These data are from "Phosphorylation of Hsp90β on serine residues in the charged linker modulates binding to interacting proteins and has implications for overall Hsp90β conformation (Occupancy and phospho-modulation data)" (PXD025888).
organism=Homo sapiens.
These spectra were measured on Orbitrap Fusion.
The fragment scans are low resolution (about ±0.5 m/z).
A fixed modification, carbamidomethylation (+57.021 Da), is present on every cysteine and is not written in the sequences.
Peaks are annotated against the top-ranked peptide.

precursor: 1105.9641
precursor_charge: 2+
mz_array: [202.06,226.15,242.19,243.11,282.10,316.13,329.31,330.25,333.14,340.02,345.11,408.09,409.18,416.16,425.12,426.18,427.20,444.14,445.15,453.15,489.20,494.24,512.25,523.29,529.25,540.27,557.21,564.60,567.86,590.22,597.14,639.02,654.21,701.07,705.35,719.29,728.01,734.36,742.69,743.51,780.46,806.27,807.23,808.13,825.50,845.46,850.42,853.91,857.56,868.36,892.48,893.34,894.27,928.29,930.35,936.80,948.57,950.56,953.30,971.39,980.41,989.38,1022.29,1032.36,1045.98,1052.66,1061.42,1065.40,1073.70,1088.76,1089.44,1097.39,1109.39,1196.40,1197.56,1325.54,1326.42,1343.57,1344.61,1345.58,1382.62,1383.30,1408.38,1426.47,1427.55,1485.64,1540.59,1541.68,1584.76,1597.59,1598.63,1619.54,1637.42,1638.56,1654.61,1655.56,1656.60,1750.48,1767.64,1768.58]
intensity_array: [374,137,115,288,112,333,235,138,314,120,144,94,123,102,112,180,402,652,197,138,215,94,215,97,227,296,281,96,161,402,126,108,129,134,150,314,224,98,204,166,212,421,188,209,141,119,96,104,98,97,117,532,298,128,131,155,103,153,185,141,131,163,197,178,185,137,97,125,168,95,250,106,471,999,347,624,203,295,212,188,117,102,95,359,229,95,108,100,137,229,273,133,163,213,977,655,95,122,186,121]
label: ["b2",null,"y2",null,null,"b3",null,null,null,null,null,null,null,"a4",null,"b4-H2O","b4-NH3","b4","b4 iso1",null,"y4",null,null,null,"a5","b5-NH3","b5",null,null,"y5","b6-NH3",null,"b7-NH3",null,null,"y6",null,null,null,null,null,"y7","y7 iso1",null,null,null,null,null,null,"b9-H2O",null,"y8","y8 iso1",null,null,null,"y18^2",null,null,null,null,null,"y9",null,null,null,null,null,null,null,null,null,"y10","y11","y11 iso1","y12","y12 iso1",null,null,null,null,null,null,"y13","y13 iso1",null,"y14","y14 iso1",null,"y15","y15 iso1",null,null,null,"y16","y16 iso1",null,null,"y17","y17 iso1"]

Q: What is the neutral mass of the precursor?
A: The neutral mass is 2209.914 Da, from (m/z − 1.00728) × 2.

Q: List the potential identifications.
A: NSNQLGGNTESSESSETCSSK[Label:13C(6)15N(2)] [0.99]

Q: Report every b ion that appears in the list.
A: b2, b3, b4 and b5.